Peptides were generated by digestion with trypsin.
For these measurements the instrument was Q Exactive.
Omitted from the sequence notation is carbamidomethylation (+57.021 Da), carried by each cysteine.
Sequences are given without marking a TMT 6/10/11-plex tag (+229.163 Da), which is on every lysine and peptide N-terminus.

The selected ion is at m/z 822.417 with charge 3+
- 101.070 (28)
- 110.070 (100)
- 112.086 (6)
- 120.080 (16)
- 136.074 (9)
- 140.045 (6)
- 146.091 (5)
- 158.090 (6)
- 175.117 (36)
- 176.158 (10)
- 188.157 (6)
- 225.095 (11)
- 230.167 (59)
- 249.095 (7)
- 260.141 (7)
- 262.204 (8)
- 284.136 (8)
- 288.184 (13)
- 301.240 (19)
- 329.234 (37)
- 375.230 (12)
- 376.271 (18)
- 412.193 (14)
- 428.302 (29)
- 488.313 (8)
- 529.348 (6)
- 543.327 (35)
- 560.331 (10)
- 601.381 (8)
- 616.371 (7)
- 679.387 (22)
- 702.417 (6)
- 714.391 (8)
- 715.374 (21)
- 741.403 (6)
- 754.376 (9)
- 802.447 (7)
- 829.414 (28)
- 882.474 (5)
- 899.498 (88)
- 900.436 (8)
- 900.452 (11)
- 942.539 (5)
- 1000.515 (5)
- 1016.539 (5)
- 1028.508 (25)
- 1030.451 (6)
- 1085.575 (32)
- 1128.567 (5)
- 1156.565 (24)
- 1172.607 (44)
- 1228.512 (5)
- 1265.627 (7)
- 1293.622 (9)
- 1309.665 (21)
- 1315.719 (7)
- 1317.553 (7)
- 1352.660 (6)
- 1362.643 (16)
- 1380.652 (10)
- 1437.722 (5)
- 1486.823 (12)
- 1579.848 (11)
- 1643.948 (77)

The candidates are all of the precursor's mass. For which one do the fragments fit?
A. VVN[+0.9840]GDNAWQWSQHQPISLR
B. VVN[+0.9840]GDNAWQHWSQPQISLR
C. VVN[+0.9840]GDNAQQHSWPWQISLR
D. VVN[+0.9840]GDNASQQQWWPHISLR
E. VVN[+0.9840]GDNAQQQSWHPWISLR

Which one? C, VVN[+0.9840]GDNAQQHSWPWQISLR. Matching the b and y ions to the spectrum gives 9 for A, 10 for B, 20 for C, 9 for D and 13 for E.

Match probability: 99%
Fragment ions: 101.070 Q immonium, 110.070 H immonium, 112.086 R-NH3 immonium, 158.090 y1-NH3, 175.117 y1, 225.095 internal-HS, 230.167 tag ion, 284.136 internal-WP, 301.240 a1, 329.234 b1, 375.230 y3, 412.193 internal-PWQ, 428.302 b2, 488.313 y4, 543.327 b3, 616.371 y5, 715.374 b5, 802.447 y6, 829.414 b6, 882.474 y7-NH3, 899.498 y7, 900.452 b7, 1000.515 a8, 1028.508 b8, 1085.575 y8, 1128.567 a9, 1156.565 b9, 1172.607 y9, 1265.627 a10, 1293.622 b10, 1309.665 y10, 1352.660 a11, 1362.643 b11-H2O, 1380.652 b11, 1437.722 y11